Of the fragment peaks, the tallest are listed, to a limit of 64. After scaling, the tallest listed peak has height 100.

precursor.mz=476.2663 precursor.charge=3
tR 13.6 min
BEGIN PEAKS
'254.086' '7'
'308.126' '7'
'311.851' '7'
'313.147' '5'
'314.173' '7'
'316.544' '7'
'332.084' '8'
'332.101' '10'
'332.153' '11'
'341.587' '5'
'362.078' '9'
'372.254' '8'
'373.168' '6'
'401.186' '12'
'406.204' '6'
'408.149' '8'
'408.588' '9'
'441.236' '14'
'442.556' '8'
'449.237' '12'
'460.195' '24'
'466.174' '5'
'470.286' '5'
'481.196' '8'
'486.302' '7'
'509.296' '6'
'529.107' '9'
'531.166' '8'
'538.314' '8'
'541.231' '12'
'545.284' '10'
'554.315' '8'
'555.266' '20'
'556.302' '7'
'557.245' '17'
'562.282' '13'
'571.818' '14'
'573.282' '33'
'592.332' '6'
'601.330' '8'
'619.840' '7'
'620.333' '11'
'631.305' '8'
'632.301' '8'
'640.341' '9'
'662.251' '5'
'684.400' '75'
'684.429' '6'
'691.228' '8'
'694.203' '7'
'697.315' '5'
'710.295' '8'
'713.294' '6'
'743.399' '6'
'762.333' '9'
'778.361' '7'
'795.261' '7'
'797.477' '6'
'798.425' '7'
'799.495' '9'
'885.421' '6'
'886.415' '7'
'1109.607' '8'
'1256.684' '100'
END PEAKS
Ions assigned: 1256.684 y12+ | 684.400 y6+ | 571.818 y10++ | 620.333 y12-NH3++ | 332.101 int. GGGC[+57.0215] | 372.254 y3+ | 619.840 y12-H2O++ | 486.302 y4+ | 797.477 y7+ | 743.399 b8+ | 313.147 int. PTN
Likeliest peptide: GIGGGC[+57.0215]KLPTNKPK
Assignment confidence: 0.90
Molecular formula: C61H107N19O18S
Precursor error: +0.6 ppm
Explained intensity: 34%
Bonds covered: 6 of 13
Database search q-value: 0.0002
From protein: Uncharacterized protein (CCNA_00398, A0A0H3C6R0)
Protein positions: 438-451
Species: Caulobacter vibrioides
Precursor neutral mass: 1425.777 Da
Order not fixed by the main ion series: G1-I2, G5-K7, P9-T10, K12-K14

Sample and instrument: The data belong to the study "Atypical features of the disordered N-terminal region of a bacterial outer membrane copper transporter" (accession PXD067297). The material is from Caulobacter vibrioides NA1000. The sample was digested using trypsin. Measured on timsTOF Pro.